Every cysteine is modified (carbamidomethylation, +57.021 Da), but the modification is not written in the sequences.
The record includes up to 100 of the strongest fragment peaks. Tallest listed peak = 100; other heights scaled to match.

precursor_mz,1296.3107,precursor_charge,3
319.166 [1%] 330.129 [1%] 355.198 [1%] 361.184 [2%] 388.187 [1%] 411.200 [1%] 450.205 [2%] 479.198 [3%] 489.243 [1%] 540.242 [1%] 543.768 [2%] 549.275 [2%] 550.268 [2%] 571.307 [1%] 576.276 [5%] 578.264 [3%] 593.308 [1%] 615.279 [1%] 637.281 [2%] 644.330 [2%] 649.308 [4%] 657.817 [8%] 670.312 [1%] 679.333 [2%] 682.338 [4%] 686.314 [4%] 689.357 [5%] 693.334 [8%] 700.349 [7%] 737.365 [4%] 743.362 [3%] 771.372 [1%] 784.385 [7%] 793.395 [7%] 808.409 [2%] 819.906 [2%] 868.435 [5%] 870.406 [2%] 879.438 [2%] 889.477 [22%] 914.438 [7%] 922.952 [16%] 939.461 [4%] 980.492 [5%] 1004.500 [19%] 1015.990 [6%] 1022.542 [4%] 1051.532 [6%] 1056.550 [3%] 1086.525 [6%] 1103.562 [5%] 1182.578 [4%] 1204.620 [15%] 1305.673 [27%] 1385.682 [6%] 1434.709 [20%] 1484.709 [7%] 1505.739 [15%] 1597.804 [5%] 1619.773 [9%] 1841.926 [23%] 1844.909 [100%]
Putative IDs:
1. EEALKEPAAM[Oxidation]VEAVTATVWPQNAETTVDSLLSQGER [99%]
PTMs: oxidation on M10
Calculated mass: 3885.8942 Da
Cleavages seen: 25 of 35
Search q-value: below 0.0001
Residues the ladder does not order: E1-A3, L4-K5, P7-A8, V11-E12, A16-T17, P20-Q21, S29-L30, G34-R36
Peak assignments: 1844.91 = y17; 1305.67 = y12; 889.48 = y8; 1434.71 = y13; 1004.50 = y9; 922.95 = y17++; 1505.74 = y14; 1204.62 = y11; 1619.77 = y15; 693.33 = b13++; 657.82 = b12++; 793.40 = b15++; 914.44 = y17-NH3++; 700.35 = b6; 1484.71 = b14; 784.39 = b15-H2O++; 1385.68 = b13; 1015.99 = y18++; 1086.53 = b10; 868.44 = b8; 576.28 = y5; 689.36 = y6; 1103.56 = y10; 939.46 = b9; 649.31 = b12-NH3++; 682.34 = b6-H2O; 1182.58 = b22-H2O++; 543.77 = b10++; 879.44 = b17++; 819.91 = b16-H2O++; 644.33 = y12-H2O++; 361.18 = y3; 540.24 = internal PQNAE; 411.20 = internal PQNA; 615.28 = internal PAAM[Oxidation]VE; 330.13 = b3; 489.24 = y4; 355.20 = internal KEP; 571.31 = b5

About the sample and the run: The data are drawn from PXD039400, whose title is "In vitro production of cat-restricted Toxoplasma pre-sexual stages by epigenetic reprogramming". The study covers Homo sapiens and Toxoplasma gondii RH. The sample: strain: RH AP2XII-1 mAID / AP2XI-2 mAID; material: infected human foreskin fibroblast cells; genotype: AP2XII-1 and AP2XI-2 conditional double knockdown (auxin-inducible degron); treatment: indole-3-acetic acid (AP2 depletion); time: 48 h; medium: DMEM with 10% fetal bovine serum. Digest: trypsin. Data were collected on Q Exactive HF.